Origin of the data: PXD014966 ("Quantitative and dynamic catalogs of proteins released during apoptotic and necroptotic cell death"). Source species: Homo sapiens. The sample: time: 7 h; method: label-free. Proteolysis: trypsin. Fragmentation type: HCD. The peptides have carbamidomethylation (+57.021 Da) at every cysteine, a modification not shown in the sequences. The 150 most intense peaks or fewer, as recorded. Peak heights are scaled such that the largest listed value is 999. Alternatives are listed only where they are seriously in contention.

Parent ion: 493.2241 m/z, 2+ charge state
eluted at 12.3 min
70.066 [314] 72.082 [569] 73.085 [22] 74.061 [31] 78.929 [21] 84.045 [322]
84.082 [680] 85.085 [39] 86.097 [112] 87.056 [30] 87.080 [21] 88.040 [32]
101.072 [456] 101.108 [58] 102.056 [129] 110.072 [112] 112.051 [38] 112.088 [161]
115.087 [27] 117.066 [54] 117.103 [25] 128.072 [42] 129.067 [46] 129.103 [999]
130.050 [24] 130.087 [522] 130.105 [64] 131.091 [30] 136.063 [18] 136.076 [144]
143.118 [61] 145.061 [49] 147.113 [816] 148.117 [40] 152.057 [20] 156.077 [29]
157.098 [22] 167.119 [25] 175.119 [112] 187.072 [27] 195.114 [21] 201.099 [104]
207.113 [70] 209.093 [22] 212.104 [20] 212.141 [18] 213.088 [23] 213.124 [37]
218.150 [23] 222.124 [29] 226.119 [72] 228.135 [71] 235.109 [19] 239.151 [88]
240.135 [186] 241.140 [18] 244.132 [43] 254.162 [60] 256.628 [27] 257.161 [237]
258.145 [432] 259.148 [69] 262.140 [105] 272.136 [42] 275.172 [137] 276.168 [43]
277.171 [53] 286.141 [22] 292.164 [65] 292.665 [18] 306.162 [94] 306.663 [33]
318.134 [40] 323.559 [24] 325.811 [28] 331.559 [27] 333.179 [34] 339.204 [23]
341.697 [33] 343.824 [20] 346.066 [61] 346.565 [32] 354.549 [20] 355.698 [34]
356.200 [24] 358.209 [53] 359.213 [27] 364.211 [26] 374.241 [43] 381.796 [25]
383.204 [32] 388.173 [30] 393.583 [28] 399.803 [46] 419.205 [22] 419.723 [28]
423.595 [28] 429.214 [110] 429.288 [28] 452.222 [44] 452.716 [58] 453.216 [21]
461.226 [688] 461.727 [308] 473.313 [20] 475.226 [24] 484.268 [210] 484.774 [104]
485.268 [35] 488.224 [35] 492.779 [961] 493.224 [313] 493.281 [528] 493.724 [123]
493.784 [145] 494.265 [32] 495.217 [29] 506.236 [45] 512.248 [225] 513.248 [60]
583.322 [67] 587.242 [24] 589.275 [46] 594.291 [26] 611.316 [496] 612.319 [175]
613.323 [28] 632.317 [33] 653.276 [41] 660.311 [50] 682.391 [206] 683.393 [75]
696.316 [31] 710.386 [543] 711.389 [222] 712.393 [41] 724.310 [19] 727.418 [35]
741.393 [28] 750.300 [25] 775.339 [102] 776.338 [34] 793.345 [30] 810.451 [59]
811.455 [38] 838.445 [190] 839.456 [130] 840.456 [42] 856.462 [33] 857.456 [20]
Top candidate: RDFSM[+15.9949]ADK (90%)
Chemical formula: C40H64N12O15S
Theoretical neutral mass: 984.4335 Da
Share of listed intensity explained: 34%
Cleavages seen: 6 of 7
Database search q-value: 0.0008
Protein's organism: Homo sapiens
Measured neutral mass: 984.434 Da
Order not shown by the fragments: R1-D2
Matched peaks: y1 +K 147.11 | y2 +D 262.14 | y3 +A 333.18 | b2 +RD 272.14 | b3 +F 419.21 | b4 +S 506.24 | b5 +M[+15.9949] 653.28 | b6 +A 724.31 | y1-H2O 129.10 | y1-NH3 130.09 | y2-H2O 244.13 | y6-H2O 696.32 | b4-H2O 488.22 | b5-CH4SO 589.28 | b5-H2O++ 318.13 | b6-CH4SO 660.31 | b7-CH4SO 775.34 | parent-CH4SO++ 461.23 | parent++ 493.22 | immonium K-NH3 84.08 | immonium D 88.04 | immonium K 101.11 | immonium R-NH3 112.09 | immonium K-NH3 isotope 85.09 | y1-H2O isotope 130.11 | y1-NH3 isotope 131.09 | y1 isotope 148.12 | parent-CH4SO++ isotope 461.73 | parent++ isotope 493.72 | b7-CH4SO isotope 776.34